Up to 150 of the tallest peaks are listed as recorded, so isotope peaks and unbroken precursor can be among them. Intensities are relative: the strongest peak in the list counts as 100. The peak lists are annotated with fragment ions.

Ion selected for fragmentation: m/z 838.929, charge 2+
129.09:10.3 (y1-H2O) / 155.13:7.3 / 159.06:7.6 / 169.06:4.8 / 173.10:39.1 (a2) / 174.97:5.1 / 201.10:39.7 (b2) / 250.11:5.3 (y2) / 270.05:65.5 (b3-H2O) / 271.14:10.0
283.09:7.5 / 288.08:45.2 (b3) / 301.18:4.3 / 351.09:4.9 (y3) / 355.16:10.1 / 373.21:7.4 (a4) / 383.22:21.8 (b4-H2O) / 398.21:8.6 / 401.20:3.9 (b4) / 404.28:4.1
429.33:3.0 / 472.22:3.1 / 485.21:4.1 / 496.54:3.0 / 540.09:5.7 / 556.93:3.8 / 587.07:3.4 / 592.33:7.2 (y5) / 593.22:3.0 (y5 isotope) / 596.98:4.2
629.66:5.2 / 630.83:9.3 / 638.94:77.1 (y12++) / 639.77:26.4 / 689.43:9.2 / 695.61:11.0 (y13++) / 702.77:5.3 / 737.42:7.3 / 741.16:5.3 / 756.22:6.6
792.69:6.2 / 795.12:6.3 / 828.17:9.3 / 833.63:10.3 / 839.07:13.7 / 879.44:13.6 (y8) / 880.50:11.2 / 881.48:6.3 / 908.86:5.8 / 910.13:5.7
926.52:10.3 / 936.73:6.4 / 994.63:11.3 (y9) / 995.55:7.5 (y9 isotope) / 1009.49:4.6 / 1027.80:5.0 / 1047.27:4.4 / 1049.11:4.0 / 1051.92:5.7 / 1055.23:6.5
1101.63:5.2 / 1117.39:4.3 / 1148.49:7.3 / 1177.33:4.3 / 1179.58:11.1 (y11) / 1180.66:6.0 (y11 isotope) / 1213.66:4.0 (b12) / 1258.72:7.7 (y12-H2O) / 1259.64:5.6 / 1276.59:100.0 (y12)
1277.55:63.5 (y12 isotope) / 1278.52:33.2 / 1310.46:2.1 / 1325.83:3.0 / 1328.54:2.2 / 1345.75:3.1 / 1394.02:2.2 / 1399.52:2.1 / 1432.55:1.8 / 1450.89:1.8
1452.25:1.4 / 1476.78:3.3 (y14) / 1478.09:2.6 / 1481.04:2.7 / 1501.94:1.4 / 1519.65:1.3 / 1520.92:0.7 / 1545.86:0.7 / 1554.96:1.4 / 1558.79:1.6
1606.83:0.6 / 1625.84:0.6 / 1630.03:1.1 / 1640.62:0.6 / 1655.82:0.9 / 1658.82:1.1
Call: SISIPGQDSSLQLTCK
Confidence in the match: confident
PTMs: none | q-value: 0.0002 | Protein: Early estrogen-induced gene 1 protein (Eeig1, Q78T81) | Observed mass: 1675.843 Da

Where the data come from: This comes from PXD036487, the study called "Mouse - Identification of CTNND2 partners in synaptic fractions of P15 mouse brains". The sample is from Mus musculus. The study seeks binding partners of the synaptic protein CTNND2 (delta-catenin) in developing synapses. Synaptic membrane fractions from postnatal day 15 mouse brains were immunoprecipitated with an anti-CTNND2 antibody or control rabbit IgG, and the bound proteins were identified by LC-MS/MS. The sample: strain: Swiss; material: brain synaptic membrane fraction; time: postnatal day 15. The protease used was trypsin. Instrument and fragmentation method: Orbitrap Fusion, HCD. MS2 resolution: low (0.5 m/z tolerance).